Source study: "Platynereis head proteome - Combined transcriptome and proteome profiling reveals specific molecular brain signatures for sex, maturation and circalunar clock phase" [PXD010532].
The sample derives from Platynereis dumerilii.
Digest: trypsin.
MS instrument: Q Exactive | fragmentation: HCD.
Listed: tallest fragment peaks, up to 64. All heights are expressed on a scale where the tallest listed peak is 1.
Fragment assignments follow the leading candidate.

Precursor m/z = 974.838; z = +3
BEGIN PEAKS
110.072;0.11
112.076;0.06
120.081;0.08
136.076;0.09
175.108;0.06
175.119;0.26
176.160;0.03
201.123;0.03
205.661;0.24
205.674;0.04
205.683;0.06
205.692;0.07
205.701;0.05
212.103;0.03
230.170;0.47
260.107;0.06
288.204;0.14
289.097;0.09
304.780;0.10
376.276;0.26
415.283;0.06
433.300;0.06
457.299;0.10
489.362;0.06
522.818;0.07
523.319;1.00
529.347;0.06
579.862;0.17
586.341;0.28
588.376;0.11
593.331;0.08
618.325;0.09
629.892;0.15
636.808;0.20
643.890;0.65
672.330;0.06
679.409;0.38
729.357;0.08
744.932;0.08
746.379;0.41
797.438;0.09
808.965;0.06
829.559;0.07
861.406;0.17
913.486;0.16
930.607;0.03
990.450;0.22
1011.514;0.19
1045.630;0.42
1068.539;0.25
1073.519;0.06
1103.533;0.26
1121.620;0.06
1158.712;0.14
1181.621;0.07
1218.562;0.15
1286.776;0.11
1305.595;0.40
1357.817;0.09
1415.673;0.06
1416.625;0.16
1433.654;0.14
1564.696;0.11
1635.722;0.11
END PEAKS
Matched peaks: 175.12 y1, 288.20 y2, 618.33 y5, 746.38 y6, 861.41 y7, 990.45 y8, 1103.53 y9, 1218.56 y10, 1305.60 y11, 1433.65 y12, 1564.70 y13, 1635.72 y14, 829.56 b3, 415.28 b3(2+), 930.61 b4, 1045.63 b5, 523.32 b5(2+), 1158.71 b6, 579.86 b6(2+), 1286.78 b7, 643.89 b7(2+), 1357.82 b8, 679.41 b8(2+), 744.93 b9(2+), 808.97 b10(2+), 729.36 y6-NH3, 1416.63 y12-NH3, 260.11 internal-MQ, 230.17 cleaved tag
Candidate: (+229.16)-K(+229.16)LETDIQAMQSDLEDQSNELR with an M+1 precursor
How sure: high, 99%
Elemental formula: C116[13C]8H207N31[15N]2O45S | Theoretical neutral mass: 2920.4854 Da | Intensity explained: 65% | From protein: Myosin (A0A023PPQ5) | Measured neutral mass: 2921.492 Da (M+1 peak) | Residues the ladder does not order: K1-E3, S17-E19